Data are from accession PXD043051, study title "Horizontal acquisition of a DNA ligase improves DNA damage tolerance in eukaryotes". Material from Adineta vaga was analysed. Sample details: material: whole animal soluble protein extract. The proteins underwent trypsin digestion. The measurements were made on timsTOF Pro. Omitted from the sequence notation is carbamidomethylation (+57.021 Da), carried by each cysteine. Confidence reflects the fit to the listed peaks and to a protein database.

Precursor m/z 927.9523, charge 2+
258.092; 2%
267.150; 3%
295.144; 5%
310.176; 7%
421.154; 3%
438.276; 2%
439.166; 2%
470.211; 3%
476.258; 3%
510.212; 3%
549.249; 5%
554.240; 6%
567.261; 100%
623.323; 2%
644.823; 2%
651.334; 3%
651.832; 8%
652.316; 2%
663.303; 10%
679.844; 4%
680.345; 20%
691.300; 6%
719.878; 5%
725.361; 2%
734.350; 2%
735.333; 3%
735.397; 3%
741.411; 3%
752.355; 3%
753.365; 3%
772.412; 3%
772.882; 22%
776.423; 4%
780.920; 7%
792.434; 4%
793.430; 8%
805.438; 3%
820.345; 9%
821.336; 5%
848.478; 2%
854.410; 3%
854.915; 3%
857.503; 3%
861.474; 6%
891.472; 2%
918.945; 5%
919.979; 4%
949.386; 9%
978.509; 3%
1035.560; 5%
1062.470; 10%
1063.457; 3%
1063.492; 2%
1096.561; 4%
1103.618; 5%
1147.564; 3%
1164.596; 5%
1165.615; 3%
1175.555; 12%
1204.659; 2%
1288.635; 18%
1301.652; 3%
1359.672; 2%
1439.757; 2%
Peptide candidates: {"FYWGHEEILLPCYK": "50%", "FYWGHEEILIPCYK": "50%"}
Neutral mass: 1853.890 Da
Assignments for the leading candidate: 310.176: y2, 470.211: y3, 567.261: y4, 680.345: y5, 793.430: y6, 1035.560: y8, 1164.596: y9, 1301.652: y10, 651.334: y10^2, 679.844: y11^2, 772.882: y12^2, 854.410: y13^2, 554.240: b4, 691.300: b5, 820.345: b6, 949.386: b7, 1062.470: b8, 1175.555: b9, 1288.635: b10, 644.823: b10^2, 549.249: y4-H2O, 1147.564: y9-NH3, 663.303: a5, 918.945: precursor-H2O^2, 258.092: PC internal, 421.154: PCY internal, 510.212: WGHE internal, 854.915: y13^2 13C